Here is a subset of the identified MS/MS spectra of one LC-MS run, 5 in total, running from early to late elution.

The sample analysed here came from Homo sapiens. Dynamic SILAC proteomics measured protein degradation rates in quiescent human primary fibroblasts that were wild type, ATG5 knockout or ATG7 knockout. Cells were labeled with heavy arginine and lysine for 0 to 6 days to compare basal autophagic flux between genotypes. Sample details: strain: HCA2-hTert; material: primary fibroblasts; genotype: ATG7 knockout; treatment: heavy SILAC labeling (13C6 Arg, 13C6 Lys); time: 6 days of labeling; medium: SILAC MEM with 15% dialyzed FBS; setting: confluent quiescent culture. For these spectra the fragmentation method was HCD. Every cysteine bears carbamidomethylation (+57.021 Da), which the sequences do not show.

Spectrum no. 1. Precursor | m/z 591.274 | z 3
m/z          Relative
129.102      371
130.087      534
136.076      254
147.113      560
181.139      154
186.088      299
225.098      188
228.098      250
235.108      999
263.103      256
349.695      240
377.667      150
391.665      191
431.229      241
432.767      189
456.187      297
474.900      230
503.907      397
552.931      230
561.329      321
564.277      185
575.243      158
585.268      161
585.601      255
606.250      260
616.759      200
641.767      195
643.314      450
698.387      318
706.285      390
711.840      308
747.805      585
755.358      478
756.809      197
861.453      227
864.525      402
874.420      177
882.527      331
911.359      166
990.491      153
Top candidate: N(deam)FSHGTHEYHAETIK [secure]
Cleavages seen: 13 of 14 | Protein's organism: Homo sapiens | Measured neutral mass: 1770.800 Da
Marked peaks:
ion	m/z
y1 +K	147.11
y5	561.33
y6 +H	698.39
y6^2	349.70
y7 +Y	861.45
y7^2	431.23
y8 +E	990.49
y9^2 +H	564.28
y11^2 +GT	643.31
y12^2 +H	711.84
y12^3	474.90
y13^2 +S	755.36
y13^3	503.91
y14^3 +F	552.93
b2 +N(deam)F	263.10
b7^2	391.67
b8 +E	911.36
b8^2	456.19
b10^2 +YH	606.25
b11^2 +A	641.77
b12^2 +E	706.29
b13^2 +T	756.81
y1-18	129.10
y1-17	130.09
b13-18^2	747.81
a2	235.11
precursor-18^3	585.27
precursor-17^3	585.60
SH internal	225.10
immonium Y	136.08

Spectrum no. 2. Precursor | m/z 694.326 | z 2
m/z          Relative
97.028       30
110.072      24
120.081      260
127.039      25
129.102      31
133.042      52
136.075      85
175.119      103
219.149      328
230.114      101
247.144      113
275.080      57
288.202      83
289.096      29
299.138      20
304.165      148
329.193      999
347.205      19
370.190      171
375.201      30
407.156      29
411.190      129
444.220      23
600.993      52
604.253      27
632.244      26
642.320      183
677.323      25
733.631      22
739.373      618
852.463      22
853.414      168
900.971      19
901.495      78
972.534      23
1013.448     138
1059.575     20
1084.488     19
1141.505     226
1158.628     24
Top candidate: FVGACNPPTDPGR [secure]
Cleavages seen: 9 of 12 | Protein's organism: Homo sapiens | Measured neutral mass: 1386.637 Da
Marked peaks:
ion	m/z
y1 +R	175.12
y3 +PG	329.19
y4 +D	444.22
y6 +PT	642.32
y7 +P	739.37
y7^2	370.19
y8 +N	853.41
y9 +C	1013.45
y10 +A	1084.49
y11 +G	1141.51
b2 +FV	247.14
b3 +G	304.17
b4 +A	375.20
b6-17	632.24
a2	219.15
a4	347.21
CN internal	275.08
GAC internal	289.10
PPTD internal	411.19
immonium F	120.08
immonium C(cam)	133.04

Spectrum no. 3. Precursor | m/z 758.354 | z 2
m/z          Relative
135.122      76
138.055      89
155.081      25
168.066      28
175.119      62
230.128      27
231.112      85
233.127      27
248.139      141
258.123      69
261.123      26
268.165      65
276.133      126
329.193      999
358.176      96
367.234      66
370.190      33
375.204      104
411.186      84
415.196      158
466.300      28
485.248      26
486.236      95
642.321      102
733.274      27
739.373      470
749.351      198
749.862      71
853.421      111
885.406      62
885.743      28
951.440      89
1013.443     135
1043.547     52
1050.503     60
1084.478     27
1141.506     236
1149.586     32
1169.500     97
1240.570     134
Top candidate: QFVGACNPPTDPGR [secure]
Cleavages seen: 9 of 13 | Protein's organism: Homo sapiens | Measured neutral mass: 1514.693 Da
Marked peaks:
ion	m/z
y1 +R	175.12
y3 +PG	329.19
y6 +PTD	642.32
y7 +P	739.37
y7^2	370.19
y8 +N	853.42
y9 +C	1013.44
y10 +A	1084.48
y11 +G	1141.51
y12 +V	1240.57
b2 +QF	276.13
b3 +V	375.20
b2-18	258.12
b3-17	358.18
b4-17	415.20
b5-18	485.25
b5-17	486.24
b11-18	1169.50
a2	248.14
precursor-18^2	749.35
PG internal	155.08
PPTD internal	411.19

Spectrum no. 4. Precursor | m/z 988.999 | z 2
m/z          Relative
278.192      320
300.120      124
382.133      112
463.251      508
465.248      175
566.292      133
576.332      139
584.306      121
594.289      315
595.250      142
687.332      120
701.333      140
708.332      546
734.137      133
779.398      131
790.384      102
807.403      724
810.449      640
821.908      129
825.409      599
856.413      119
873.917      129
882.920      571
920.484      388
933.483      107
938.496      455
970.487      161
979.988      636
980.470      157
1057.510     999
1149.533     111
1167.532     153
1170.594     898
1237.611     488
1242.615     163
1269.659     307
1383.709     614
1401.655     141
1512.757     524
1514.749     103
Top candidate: LVDHENVISCPHLGASTK [secure]
Cleavages seen: 12 of 17 | Protein's organism: Homo sapiens | Measured neutral mass: 1975.983 Da
Marked peaks:
ion	m/z
y5	463.25
y6 +L	576.33
y8 +PH	810.45
y9 +C	970.49
y10 +S	1057.51
y11 +I	1170.59
y12 +V	1269.66
y13 +N	1383.71
y14 +E	1512.76
y15^2 +H	825.41
y16^2 +D	882.92
b4	465.25
b5 +E	594.29
b6 +N	708.33
b7 +V	807.40
b8 +I	920.48
b12	1401.66
b12^2	701.33
b13 +L	1514.75
b15^2 +GA	821.91
y16-18^2	873.92
b10-18	1149.53
b16-18^2	856.41
a5	566.29
precursor-18^2	979.99
DHE internal	382.13

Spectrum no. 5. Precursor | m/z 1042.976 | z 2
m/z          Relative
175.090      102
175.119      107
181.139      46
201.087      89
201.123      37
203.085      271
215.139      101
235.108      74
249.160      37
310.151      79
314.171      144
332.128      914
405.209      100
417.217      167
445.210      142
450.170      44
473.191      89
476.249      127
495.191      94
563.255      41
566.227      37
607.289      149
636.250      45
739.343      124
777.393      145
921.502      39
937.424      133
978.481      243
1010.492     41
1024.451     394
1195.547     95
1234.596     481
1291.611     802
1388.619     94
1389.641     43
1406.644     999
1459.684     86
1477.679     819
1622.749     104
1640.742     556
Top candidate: MAEIYAN(deam)GPISCGIMATER [secure]
Cleavages seen: 14 of 18 | Protein's organism: Homo sapiens | Measured neutral mass: 2083.937 Da
Marked peaks:
ion	m/z
y1 +R	175.12
y3 +TE	405.21
y4 +A	476.25
y5 +M	607.29
y7 +GI	777.39
y8 +C	937.42
y9 +S	1024.45
y11 +PI	1234.60
y12 +G	1291.61
y13 +N(deam)	1406.64
y14 +A	1477.68
y14^2	739.34
y15 +Y	1640.74
b2 +MA	203.09
b3 +E	332.13
b4 +I	445.21
y13-18	1388.62
a2	175.09
a4	417.22
AE internal	201.09
IS internal	201.12
YA internal	235.11
AEI internal	314.17